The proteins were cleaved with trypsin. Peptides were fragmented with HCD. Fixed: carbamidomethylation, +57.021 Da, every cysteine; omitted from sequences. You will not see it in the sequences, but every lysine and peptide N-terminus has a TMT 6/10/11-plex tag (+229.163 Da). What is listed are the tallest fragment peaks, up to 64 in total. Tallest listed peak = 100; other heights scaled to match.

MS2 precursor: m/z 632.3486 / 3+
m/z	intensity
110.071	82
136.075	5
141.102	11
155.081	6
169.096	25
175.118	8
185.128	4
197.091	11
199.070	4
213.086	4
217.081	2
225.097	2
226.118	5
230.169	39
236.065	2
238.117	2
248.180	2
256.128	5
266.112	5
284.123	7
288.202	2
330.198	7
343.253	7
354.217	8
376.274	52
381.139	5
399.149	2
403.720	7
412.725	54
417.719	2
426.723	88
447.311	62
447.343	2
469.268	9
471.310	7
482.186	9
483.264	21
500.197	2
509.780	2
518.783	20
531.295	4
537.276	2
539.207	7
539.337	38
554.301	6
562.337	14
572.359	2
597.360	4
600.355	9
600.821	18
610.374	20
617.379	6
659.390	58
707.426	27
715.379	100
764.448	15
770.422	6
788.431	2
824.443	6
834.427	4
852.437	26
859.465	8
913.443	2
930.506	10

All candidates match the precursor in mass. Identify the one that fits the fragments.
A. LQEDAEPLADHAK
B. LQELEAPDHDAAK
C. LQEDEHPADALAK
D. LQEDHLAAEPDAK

D
Looking at matched b and y ions, we get 7 for A, 6 for B, 6 for C and 17 for D.

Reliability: very strong
Fragment assignments:
376.274  y1
447.311  y2
562.337  y3
659.390  y4
330.198  y4++
788.431  y5
859.465  y6
930.506  y7
343.253  b1
471.310  b2
600.355  b3
715.379  b4
852.437  b5
426.723  b5++
483.264  b6++
518.783  b7++
554.301  b8++
770.422  y5-H2O
834.427  b5-H2O
417.719  b5-H2O++
509.780  b7-H2O++
572.359  a3
824.443  a5
185.128  int(LA)
213.086  int(PD)
284.123  int(PDA)
110.071  imm H
230.169  whole tag